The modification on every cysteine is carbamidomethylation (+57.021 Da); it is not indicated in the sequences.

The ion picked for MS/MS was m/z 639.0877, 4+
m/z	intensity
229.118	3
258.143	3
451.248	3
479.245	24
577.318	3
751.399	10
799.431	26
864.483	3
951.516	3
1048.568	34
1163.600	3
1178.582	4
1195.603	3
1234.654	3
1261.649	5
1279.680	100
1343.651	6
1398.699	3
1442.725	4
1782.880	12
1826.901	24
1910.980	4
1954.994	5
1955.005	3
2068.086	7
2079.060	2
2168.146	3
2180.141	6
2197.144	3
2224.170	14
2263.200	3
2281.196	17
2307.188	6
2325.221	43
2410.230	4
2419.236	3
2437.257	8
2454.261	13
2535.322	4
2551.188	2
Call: VETGVLKPGMVVTFAPVNVTTEVK and a potassium ion in place of a proton (+37.956 Da), position not fixed by the fragments - 0.40
Measured neutral mass: 2552.322 Da
Assignments: y_12 at 1343.65 | y_13 at 1442.73 | y_17 at 1826.90 | y_18 at 1955.01 | y_19 at 2068.09 | y_21 at 2224.17 | y_22 at 2325.22 | y_23 at 2454.26 | b_2 at 229.12 | y_22-18 at 2307.19 | y_23-17 at 2437.26 | b_9-17 at 864.48 | b_23-17^2 at 1195.60 | int TGV at 258.14

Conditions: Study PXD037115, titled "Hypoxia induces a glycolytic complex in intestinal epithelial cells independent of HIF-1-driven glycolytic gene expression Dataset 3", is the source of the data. The sample was sourced from Homo sapiens. Recorded for this sample: strain: Caco-2; material: cells. enzyme=trypsin. The experiment used Q Exactive as its mass spectrometer. Fragment m/z values are singly charged equivalents where a charge could be assigned, and as recorded otherwise.